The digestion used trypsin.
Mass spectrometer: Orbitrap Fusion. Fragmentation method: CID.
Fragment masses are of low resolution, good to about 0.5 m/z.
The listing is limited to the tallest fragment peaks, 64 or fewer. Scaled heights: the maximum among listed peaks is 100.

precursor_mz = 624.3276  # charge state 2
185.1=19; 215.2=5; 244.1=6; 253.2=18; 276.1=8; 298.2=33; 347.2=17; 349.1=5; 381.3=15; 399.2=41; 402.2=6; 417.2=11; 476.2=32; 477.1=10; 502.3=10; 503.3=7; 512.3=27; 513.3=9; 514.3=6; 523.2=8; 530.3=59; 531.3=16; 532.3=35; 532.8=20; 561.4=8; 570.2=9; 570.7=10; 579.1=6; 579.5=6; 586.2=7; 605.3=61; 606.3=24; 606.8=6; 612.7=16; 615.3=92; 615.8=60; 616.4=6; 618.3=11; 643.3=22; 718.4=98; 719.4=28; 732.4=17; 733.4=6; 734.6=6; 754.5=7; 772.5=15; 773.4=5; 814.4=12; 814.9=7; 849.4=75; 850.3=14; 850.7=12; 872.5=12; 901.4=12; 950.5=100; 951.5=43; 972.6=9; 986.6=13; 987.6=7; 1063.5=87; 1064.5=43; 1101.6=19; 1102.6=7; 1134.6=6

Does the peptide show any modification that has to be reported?
Nope.

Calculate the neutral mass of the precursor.
1246.641 Da, where the mass equals 2 times (m/z − 1.00728).

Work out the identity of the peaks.
y2 276.1
y3 347.2
y4 476.2
y5 605.3
y6 718.4
y7 849.4
y8 950.5
y9 1063.5
y9++ 532.3
y10 1134.6
b2 185.1
b3 298.2
b4 399.2
b5 530.3
b6 643.3
b7 772.5
b8 901.4
b9 972.6
b10 1101.6
y9-H2O++ 523.2
b4-H2O 381.3
b5-H2O 512.3
b7-H2O 754.5
a5 502.3
p-H2O++ 615.3
y4 isotope 477.1
b5-H2O isotope 513.3
b5 isotope 531.3
y5 isotope 606.3
y6 isotope 719.4
b7 isotope 773.4
y7 isotope 850.3
y8 isotope 951.5
y9 isotope 1064.5
b10 isotope 1102.6

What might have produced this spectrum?
IALTMIEEAEK
Match confidence: firm, 99%